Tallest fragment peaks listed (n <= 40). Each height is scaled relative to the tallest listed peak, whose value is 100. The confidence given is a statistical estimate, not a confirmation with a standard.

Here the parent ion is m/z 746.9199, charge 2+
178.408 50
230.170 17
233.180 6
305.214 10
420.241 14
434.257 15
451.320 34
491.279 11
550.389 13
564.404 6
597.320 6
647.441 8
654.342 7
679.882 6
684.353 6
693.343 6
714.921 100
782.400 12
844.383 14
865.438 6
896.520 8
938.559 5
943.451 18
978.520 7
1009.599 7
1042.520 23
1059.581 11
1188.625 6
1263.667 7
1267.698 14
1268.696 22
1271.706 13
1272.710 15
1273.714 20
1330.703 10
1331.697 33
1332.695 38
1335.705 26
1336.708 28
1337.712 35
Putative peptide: (tmtpro)-DAYQM(ox)LK(tmtpro) [high, 99%]
Elemental formula: C54[13C]14H111N11[15N]4O19S | Theoretical neutral mass: 1491.8252 Da | Mass error: +0.0 ppm | Share of listed intensity explained: 36% | Bond coverage: 6 of 6 | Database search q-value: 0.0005 | Protein match: ADP-ribosylation factor-binding protein GGA2 (GGA2, Q9UJY4) | Residues: 150-156 | Precursor neutral mass: 1491.825 Da | Order not fixed by the main ion series: none
Annotation: 305.214 (intact tag) | 420.241 (b1) | 451.320 (y1) | 491.279 (b2) | 564.404 (y2) | 647.441 (y3-CH4SO) | 654.342 (b3) | 714.921 (prec-CH4SO^2) | 782.400 (b4) | 865.438 (b5-CH4SO) | 938.559 (y5-CH4SO) | 978.520 (b6-CH4SO) | 1009.599 (y6-CH4SO) | 1042.520 (b6)

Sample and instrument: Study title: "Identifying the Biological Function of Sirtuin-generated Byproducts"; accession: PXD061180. Organism: Homo sapiens. Experimental condition: strain: HCT116; material: cell lysate; extract: soluble fraction after 48-58 °C heat gradient; multiplexed treatments: water control, O-acetyl-ADP-ribose, ADP-ribose, nicotinamide, NAD, AMP (1 mM each). Proteins were proteolysed with trypsin. Instrument = Orbitrap Fusion Lumos; fragmentation = HCD.